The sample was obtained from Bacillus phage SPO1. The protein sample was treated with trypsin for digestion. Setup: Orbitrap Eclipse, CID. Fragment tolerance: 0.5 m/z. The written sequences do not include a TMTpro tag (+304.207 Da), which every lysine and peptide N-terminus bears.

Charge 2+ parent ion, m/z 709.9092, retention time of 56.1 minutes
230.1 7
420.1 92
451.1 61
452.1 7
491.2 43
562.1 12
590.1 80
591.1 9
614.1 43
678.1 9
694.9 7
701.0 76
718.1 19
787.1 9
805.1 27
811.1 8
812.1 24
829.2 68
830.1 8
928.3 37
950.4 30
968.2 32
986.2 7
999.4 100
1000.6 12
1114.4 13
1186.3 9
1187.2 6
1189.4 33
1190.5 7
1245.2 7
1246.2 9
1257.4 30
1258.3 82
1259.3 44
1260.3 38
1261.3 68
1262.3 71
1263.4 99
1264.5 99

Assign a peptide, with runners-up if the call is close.
#1 DAVQSYK (0.99)

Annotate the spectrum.
420.1 b1 | 451.1 y1 | 452.1 y1 13C | 491.2 b2 | 562.1 a3 | 590.1 b3 | 591.1 b3 13C | 614.1 y2 | 718.1 b4 | 787.1 b5-H2O | 805.1 b5 | 811.1 y4-H2O | 812.1 y4-NH3 | 829.2 y4 | 830.1 y4 13C | 928.3 y5 | 950.4 b6-H2O | 968.2 b6 | 999.4 y6

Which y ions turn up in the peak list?
y1, y2, y4, y5 and y6.

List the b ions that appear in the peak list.
b1, b2, b3, b4, b5 and b6.

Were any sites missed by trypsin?
No, none.

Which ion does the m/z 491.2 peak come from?
That peak, m/z 491.2, is b2: the first 2 residues (DA), charge 1+.